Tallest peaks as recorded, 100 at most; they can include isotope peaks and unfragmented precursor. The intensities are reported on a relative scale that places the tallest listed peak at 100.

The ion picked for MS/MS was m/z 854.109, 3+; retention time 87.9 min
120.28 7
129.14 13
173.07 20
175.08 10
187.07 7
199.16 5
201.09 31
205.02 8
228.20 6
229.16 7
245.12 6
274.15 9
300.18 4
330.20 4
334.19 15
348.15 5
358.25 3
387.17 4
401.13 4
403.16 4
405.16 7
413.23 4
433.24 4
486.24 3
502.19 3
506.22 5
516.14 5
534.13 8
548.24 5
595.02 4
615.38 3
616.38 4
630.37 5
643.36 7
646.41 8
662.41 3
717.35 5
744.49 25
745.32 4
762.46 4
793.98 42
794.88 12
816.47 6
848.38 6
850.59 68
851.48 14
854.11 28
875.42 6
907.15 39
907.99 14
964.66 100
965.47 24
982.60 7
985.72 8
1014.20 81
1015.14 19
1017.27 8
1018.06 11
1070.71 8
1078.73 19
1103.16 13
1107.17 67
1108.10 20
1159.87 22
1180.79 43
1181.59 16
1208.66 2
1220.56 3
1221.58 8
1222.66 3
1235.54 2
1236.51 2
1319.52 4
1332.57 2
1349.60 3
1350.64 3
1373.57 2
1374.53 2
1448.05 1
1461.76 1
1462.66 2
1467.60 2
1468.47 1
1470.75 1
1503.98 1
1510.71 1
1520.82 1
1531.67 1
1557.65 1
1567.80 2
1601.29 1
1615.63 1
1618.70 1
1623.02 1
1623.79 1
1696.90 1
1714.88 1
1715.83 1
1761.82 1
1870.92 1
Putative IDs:
- AEFGEVDILVNNAGITRDNLLMR - 99%
Chemical formula: C110H182N32O36S | Calculated monoisotopic mass: 2559.3115 Da | Intensity explained: 59% | Cleavages seen: 13 of 22 | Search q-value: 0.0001
Marked peaks:
* 173.07 = a2+
* 175.08 = y1+
* 201.09 = b2+
* 330.20 = b3-H2O+
* 348.15 = b3+
* 387.17 = b4-H2O+
* 401.13 = y3-H2O+
* 405.16 = b4+
* 506.22 = a5+
* 516.14 = b5-H2O+
* 534.13 = b5+
* 615.38 = b6-H2O+
* 630.37 = y11++
* 646.41 = y5+
* 744.49 = y13++
* 793.98 = y14++
* 848.38 = p-H2O+++
* 850.59 = y15++
* 907.15 = y16++
* 964.66 = y17++
* 1014.20 = y18++
* 1078.73 = y19++
* 1107.17 = y20++
* 1180.79 = y21++
* 1373.57 = y12+
* 1374.53 = y12+ iso1

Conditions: Digestion of the proteins employed trypsin. MS/MS on Orbitrap Fusion, fragmentation by HCD. Expect fragment mass errors of up to 0.5 m/z.